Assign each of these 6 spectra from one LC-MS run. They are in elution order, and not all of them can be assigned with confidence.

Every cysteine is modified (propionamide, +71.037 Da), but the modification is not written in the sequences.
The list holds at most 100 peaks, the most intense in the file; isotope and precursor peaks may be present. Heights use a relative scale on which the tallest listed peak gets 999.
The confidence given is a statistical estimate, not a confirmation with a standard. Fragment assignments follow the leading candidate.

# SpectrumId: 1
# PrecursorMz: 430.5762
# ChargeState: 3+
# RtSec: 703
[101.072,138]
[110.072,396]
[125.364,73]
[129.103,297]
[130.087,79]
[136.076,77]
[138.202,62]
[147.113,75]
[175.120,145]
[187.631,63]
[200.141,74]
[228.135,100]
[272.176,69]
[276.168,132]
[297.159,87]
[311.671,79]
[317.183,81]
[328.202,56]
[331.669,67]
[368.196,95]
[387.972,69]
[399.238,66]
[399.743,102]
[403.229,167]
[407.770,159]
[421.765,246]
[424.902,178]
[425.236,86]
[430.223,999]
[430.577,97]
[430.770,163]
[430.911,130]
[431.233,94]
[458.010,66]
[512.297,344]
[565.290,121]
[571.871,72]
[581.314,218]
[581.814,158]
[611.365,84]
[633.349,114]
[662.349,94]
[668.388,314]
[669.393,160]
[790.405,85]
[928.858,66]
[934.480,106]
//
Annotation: H immonium at 110.07, y4 at 512.30, y6 at 668.39, y10^2 at 581.31, prec-NH3^3 at 424.90, y7^2 at 403.23, y6 13C at 669.39, y10^2 13C at 581.81, y1 at 175.12, prec^3 13C at 430.91, NI internal at 228.14, prec^3 at 430.58, prec-NH3^3 13C at 425.24, y5 at 611.37, b5^2 at 311.67, NI-CO internal at 200.14, b6-NH3^2 at 331.67
Peptide candidates:
1. KNIEHGVAH[Oxidation]IR 0.70
2. other 0.30

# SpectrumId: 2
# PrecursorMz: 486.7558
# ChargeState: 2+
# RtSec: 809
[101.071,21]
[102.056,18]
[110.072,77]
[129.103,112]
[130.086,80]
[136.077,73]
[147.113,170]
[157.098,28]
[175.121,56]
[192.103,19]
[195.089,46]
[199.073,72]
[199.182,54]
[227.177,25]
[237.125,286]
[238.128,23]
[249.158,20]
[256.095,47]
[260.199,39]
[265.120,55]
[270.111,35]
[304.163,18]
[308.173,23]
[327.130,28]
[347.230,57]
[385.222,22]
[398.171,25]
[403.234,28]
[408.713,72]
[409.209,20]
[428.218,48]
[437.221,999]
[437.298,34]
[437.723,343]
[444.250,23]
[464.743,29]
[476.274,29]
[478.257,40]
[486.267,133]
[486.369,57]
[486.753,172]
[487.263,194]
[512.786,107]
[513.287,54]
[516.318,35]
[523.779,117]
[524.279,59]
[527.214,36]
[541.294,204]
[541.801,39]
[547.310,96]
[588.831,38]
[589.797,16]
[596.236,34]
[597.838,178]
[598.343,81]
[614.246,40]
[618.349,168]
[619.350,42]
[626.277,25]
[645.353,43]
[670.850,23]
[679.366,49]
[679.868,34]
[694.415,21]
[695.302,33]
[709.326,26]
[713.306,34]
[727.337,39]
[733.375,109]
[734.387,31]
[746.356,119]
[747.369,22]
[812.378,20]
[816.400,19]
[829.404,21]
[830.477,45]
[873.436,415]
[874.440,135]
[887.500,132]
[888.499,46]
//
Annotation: y9^2 at 437.22, y9 at 873.44, y9^2 13C at 437.72, prec^2 at 486.75, y1 at 147.11, y6 at 618.35, y9 13C at 874.44, a2 at 129.10, y7 at 733.38, y5 at 547.31, y1-NH3 at 130.09, y8^2 at 408.71, T[Dehydrated]D internal at 199.07, y3 at 347.23, y9-H2O^2 at 428.22, GT[Dehydrated]D internal at 256.10, y6 13C at 619.35, y2 at 260.20, T[Dehydrated]DA internal at 270.11, b8 at 713.31, b8-H2O at 695.30, y4 at 476.27, b2 at 157.10, GT[Dehydrated]DA internal at 327.13, b7 at 626.28, E immonium at 102.06
Peptide candidates:
1. VGT[Dehydrated]DAAESIK 0.90
Mods: dehydration on T3

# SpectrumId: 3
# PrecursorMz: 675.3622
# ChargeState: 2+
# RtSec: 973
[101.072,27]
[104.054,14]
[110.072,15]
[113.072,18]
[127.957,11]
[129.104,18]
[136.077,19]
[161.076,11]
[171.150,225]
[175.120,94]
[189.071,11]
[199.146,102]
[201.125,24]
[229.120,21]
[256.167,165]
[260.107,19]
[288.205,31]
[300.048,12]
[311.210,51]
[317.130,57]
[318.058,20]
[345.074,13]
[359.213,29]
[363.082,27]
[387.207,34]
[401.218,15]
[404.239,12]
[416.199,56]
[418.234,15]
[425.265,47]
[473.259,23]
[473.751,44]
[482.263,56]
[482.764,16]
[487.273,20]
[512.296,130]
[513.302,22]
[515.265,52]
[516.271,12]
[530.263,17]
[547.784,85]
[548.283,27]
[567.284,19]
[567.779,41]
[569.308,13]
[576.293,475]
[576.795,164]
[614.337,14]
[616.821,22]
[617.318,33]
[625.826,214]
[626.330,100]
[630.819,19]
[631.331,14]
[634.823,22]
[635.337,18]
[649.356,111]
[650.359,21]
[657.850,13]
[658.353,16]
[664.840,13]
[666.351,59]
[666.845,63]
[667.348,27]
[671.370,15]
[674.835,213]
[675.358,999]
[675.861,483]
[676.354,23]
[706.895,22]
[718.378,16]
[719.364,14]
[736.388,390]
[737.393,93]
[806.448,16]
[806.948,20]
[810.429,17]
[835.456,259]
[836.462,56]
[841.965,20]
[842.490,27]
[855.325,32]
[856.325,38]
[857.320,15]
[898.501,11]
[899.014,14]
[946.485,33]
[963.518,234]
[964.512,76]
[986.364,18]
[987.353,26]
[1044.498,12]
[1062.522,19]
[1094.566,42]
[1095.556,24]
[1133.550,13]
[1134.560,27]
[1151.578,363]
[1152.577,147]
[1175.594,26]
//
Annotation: y10^2 at 576.29, y6 at 736.39, y10 at 1151.58, y7 at 835.46, y8 at 963.52, a2 at 171.15, y11^2 at 625.83, b3 at 256.17, y10^2 13C at 576.80, y10 13C at 1152.58, y4 at 512.30, y5 at 649.36, b2 at 199.15, y11^2 13C at 626.33, y1 at 175.12, y6 13C at 737.39, y9^2 at 547.78, prec-NH3^2 at 666.85, prec-H2O^2 at 666.35, GMQ internal at 317.13, y8^2 at 482.26, y7 13C at 836.46, VGMQ internal at 416.20, b5 at 515.27, y3 at 425.27, y8-NH3^2 at 473.75, y9 at 1094.57, y10-NH3^2 at 567.78, b4 at 387.21, y11-NH3^2 at 617.32, y8-NH3 at 946.49, y2 at 288.21, a4 at 359.21, prec-NH3^2 13C at 667.35, Q immonium at 101.07, y10-NH3 at 1134.56, y9^2 13C at 548.28, b11 at 1175.59, y8-H2O^2 at 473.26, y4 13C at 513.30, y11-H2O^2 at 616.82, y5 13C at 650.36, a5 at 487.27, y10-H2O^2 at 567.28, MQ internal at 260.11, b10 at 1062.52, y8^2 13C at 482.76, y6-H2O at 718.38, y7^2 at 418.23, H immonium at 110.07, M immonium at 104.05, y6-NH3 at 719.36, b6 at 614.34, b10-H2O at 1044.50, b5 13C at 516.27, GM-CO internal at 161.08, GM internal at 189.07
Peptide candidates:
1. VVGMQVSHSHIR 0.99
Mods: none

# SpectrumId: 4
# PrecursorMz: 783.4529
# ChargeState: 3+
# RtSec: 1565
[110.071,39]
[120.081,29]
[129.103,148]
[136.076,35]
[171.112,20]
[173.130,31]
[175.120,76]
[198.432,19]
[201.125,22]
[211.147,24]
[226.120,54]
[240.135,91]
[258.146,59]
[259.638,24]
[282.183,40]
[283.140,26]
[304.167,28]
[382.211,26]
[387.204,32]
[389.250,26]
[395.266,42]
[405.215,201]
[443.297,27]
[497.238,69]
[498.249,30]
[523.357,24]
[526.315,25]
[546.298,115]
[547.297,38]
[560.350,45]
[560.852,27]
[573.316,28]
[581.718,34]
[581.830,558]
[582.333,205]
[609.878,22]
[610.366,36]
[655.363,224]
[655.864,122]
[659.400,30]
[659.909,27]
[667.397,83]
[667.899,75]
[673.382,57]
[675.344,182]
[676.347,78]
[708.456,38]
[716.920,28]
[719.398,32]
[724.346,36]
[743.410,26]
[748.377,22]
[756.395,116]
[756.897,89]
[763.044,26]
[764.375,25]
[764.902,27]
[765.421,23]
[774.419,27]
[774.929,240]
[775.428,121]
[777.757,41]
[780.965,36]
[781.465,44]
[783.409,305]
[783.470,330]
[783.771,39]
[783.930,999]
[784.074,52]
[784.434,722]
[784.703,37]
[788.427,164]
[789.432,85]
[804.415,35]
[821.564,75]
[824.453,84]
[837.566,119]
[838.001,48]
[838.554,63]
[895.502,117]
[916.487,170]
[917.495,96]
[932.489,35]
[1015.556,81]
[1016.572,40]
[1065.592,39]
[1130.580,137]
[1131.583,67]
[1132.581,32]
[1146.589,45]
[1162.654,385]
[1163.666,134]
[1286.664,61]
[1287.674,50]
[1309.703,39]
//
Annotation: y6 at 675.34, y8 at 916.49, y7 at 788.43, y10 at 1130.58, b8 at 837.57, y14^2 at 756.40, y5 at 546.30, y8 13C at 917.50, y14^2 13C at 756.90, y7 13C at 789.43, b13^2 at 667.40, y9 at 1015.56, y6 13C at 676.35, y1 at 175.12, b13^2 13C at 667.90, PQGVD internal at 497.24, y10 13C at 1131.58, y12 at 1286.66, y12 13C at 1287.67, b11^2 at 560.35, b15^2 13C at 781.47, IALP internal at 395.27, b3-NH3 at 282.18, y5 13C at 547.30, b15^2 at 780.97, y15-NH3^2 at 804.42, y10 13C2 at 1132.58, b14^2 at 716.92, b11^2 13C at 560.85, PQGV internal at 382.21, PQG internal at 283.14, b12^2 at 609.88, b2 at 171.11
Peptide candidates:
1. IGKKP[Oxidation]IALPQGVDVQIEGNTVR 0.60
2. IGKKPIALP[Oxidation]QGVDVQIEGNTVR 0.05
3. other 0.35
The peaks do not settle the modification site.

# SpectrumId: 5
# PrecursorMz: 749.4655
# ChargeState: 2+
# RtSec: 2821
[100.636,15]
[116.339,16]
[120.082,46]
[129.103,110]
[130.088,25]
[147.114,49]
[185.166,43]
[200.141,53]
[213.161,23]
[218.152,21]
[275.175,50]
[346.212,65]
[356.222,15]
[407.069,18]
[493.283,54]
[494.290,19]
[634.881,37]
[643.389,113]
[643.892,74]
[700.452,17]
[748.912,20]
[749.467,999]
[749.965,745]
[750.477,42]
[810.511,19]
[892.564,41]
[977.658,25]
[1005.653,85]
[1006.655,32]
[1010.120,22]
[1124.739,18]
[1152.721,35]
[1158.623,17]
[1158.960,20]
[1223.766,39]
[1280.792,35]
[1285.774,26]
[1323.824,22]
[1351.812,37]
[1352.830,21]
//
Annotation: prec^2 at 749.47, prec^2 13C at 749.97, y12^2 at 643.39, y1-H2O at 129.10, b9 at 1005.65, y12^2 13C at 643.89, y4 at 346.21, y5 at 493.28, y2-H2O at 200.14, y3 at 275.18, y1 at 147.11, F immonium at 120.08, a2 at 185.17, b8 at 892.56, b11 at 1223.77, y12-NH3^2 at 634.88, b13 at 1351.81, b10 at 1152.72, b12 at 1280.79, b9 13C at 1006.66, y12 at 1285.77, y1-NH3 at 130.09, a9 at 977.66, b2 at 213.16, a13 at 1323.82, y2 at 218.15, y5 13C at 494.29
Peptide candidates:
1. VLPVRDVLIFAGAK 0.99
Mods: none

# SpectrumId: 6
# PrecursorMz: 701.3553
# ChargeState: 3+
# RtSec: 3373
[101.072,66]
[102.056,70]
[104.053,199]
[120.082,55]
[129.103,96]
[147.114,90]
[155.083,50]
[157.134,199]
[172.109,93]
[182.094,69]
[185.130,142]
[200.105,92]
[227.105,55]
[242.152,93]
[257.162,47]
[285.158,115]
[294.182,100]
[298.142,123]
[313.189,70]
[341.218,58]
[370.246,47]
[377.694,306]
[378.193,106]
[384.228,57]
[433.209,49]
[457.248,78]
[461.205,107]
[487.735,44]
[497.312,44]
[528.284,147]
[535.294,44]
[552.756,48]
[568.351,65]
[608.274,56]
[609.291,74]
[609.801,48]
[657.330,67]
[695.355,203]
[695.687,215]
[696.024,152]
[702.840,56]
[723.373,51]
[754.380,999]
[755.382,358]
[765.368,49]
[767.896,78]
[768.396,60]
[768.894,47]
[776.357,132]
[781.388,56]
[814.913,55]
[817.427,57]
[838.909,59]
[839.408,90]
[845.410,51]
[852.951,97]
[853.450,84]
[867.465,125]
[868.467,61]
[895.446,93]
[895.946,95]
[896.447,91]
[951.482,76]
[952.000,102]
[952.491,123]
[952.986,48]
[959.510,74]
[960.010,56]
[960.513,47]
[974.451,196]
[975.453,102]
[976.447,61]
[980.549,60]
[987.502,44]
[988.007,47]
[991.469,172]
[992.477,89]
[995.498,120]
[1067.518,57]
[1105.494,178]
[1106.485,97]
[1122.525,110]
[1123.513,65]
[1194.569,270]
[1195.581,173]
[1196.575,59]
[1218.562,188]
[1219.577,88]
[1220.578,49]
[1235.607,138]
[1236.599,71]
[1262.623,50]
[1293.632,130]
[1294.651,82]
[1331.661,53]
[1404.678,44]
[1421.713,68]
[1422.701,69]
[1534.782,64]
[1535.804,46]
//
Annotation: y6 at 754.38, y6 13C at 755.38, y6^2 at 377.69, prec-H2O^3 13C at 695.69, prec-H2O^3 at 695.36, AL-CO internal at 157.13, M immonium at 104.05, b9-NH3 at 974.45, b11-NH3 at 1218.56, b10-NH3 at 1105.49, b9 at 991.47, prec-H2O^3 13C2 at 696.02, y4 at 528.28, AL internal at 185.13, b11 at 1235.61, y7 at 867.47, PEA internal at 298.14, b10 at 1122.53, PEAY internal at 461.21, y6^2 13C at 378.19, y16^2 at 952.00, b9-NH3 13C at 975.45, y2 at 294.18, y1-H2O at 129.10, y15^2 13C at 895.95, y15^2 at 895.45, a2 at 172.11, b2 at 200.11, y15^2 13C2 at 896.45, y1 at 147.11, y14^2 13C at 839.41, b9 13C at 992.48, y3 at 457.25, b3 at 313.19, E immonium at 102.06, b2-H2O at 182.09, y5 at 657.33, a1 at 101.07, y7 13C at 868.47, y8 at 980.55, y14^2 at 838.91, PEAYF internal at 608.27, y13^2 at 781.39, F immonium at 120.08, PE internal at 227.11, b12-NH3 at 1331.66, b7-H2O at 723.37, y10 at 1262.62, y17^2 13C at 988.01, y17^2 at 987.50
Peptide candidates:
1. QALLDEAVEMLIPEAYFK plus a sodium ion in place of a proton (+21.982 Da), site not determined 0.90

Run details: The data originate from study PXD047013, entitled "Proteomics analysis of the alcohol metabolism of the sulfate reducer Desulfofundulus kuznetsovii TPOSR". Sample source (organism): Desulfofundulus sp. TPOSR. Protein cleavage by trypsin. Acquisition details: instrument Orbitrap Exploris 480, fragmentation HCD.